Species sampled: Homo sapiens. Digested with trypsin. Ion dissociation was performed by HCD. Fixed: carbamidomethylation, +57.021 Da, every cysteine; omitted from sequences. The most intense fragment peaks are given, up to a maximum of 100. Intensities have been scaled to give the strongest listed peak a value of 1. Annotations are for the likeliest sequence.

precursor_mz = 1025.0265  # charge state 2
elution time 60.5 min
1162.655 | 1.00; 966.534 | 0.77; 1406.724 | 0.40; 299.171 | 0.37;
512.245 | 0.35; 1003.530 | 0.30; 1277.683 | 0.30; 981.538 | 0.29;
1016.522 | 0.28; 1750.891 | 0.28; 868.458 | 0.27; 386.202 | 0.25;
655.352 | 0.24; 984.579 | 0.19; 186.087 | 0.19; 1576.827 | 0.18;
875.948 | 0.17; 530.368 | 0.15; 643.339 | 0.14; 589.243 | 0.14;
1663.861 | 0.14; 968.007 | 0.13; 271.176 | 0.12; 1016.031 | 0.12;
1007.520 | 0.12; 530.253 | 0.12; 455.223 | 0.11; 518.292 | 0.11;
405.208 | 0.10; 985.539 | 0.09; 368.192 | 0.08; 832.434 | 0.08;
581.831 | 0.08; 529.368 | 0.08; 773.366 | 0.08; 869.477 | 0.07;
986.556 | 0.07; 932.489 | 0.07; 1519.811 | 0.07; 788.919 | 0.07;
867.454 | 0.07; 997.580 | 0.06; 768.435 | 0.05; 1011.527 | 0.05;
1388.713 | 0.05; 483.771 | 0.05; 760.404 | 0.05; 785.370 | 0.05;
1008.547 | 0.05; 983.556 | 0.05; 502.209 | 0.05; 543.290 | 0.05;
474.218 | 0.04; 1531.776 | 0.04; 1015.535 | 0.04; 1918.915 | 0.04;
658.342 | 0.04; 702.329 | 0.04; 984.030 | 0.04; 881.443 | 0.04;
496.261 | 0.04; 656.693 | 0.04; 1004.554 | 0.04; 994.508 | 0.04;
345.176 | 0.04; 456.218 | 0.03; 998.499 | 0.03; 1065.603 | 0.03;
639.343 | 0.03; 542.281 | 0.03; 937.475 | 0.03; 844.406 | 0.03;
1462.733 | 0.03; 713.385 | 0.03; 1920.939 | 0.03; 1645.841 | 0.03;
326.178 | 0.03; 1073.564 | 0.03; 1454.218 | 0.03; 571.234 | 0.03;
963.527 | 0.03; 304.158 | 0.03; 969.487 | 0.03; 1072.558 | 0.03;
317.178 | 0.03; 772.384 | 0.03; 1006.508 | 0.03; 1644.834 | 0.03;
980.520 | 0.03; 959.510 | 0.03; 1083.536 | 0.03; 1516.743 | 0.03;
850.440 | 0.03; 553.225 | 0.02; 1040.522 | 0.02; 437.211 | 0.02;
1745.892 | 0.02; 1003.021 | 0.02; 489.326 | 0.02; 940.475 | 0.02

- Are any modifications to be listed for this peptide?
  Yes; carbamylation on the N-terminus.

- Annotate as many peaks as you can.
  1162.66 (y10), 966.53 (y8), 1406.72 (y12), 299.17 (b3), 512.25 (b6-H2O), 1277.68 (y11), 1016.52 (precursor-NH3++), 1750.89 (y16), 386.20 (b4), 655.35 (y5), 186.09 (b2), 1576.83 (y14), 875.95 (y16++), 643.34 (b7), 1663.86 (y15), 968.01 (y18++), 271.18 (a3), 1016.03 (precursor-H2O++), 530.25 (b6), 455.22 (b5-H2O), 518.29 (y4), 405.21 (y3), 368.19 (b4-H2O), 832.43 (y15++), 581.83 (y10++), 869.48 (y7), 932.49 (y17++), 1519.81 (y13), 788.92 (y14++), 768.44 (y6), 1388.71 (y12-H2O), 760.40 (y13++), 1531.78 (b15), 345.18 (internal ISSG), 1065.60 (y9), 639.34 (y11++), 1645.84 (y15-H2O), 304.16 (y2), 772.38 (b8), 1083.54 (b11), 1745.89 (b17)

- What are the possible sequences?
  [Carbamyl]-AAISSGIEDPVPTLHLTER
Reliability: confident
Runners-up: none in contention